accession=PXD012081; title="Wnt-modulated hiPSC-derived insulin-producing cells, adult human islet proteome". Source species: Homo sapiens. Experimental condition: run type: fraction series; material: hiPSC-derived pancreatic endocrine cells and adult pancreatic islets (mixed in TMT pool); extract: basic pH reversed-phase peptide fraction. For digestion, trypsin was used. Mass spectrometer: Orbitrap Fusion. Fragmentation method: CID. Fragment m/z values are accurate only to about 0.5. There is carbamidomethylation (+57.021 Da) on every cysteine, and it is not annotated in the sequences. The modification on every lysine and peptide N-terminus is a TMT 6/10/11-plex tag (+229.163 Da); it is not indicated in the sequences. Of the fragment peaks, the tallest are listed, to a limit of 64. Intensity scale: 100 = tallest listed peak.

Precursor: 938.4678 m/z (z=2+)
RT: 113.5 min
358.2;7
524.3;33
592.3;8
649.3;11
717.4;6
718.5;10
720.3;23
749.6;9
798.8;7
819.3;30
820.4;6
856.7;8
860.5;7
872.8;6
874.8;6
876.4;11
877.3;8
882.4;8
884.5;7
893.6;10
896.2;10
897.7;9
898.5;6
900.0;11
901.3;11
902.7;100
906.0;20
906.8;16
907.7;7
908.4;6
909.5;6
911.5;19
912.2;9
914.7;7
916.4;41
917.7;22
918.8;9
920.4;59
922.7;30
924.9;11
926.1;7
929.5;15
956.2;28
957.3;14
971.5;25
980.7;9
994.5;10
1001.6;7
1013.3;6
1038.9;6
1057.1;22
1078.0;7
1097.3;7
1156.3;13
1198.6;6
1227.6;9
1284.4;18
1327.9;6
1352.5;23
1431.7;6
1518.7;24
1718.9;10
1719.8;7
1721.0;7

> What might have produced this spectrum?
QSFGAVTPGYDFMAR (very high, 99%)

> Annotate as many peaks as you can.
y4 524.3
y8 956.2
y9 1057.1
y10 1156.3
y11 1227.6
y12 1284.4
y13 1431.7
y14 1518.7
b1 358.2
b3 592.3
b4 649.3
b5 720.3
b6 819.3
b7 920.4
b11 1352.5
precursor-H2O 2+ 929.5
b6 isotope 820.4
y8 isotope 957.3

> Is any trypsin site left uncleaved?
None.

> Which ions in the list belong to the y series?
y4, y8, y9, y10, y11, y12, y13 and y14.

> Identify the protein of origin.
Patatin-like phospholipase domain-containing protein 4 (PNPLA4, P41247), residues 76 to 90.